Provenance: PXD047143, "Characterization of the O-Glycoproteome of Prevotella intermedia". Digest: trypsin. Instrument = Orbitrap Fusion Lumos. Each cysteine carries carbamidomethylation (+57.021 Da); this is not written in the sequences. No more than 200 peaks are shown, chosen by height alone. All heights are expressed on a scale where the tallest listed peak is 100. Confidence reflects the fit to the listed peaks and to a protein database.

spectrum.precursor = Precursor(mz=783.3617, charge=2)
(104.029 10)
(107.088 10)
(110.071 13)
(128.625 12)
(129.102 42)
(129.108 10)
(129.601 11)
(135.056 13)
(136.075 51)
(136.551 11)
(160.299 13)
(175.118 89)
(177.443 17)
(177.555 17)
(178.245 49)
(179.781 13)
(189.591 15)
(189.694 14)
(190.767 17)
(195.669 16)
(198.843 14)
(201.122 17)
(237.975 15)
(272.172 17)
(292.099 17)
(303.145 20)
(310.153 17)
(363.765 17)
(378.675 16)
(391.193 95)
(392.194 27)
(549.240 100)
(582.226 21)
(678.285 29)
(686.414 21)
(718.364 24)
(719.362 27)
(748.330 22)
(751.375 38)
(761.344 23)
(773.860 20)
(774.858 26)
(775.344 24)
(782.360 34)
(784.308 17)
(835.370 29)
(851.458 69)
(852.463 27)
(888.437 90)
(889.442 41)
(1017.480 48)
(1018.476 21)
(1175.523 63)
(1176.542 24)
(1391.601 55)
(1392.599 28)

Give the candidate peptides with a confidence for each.
1. YRNDEPLATDTDR - confident, 99%

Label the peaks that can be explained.
y1 175.12, y3 391.19, y8 888.44, y9 1017.48, b4 549.24, b5 678.29, b6 775.34, b10 1175.52, b12 1391.60, b2-NH3 303.15, prec-NH3++ 774.86, immonium Y 136.08, y3 M+1 392.19, y8 M+1 889.44, y9 M+1 1018.48, b12 M+1 1392.60

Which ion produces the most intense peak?
It is b4 at m/z 549.240: the first 4 residues (YRND), charge 1+.

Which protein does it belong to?
5'-nucleotidase SurE (surE, A0AAJ3RT85), residues 213 to 225.

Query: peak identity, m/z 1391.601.
m/z 1391.601 represents b12, namely the first 12 residues (YRNDEPLATDTD), charge 1+.

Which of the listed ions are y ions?
y1, y3, y8 and y9.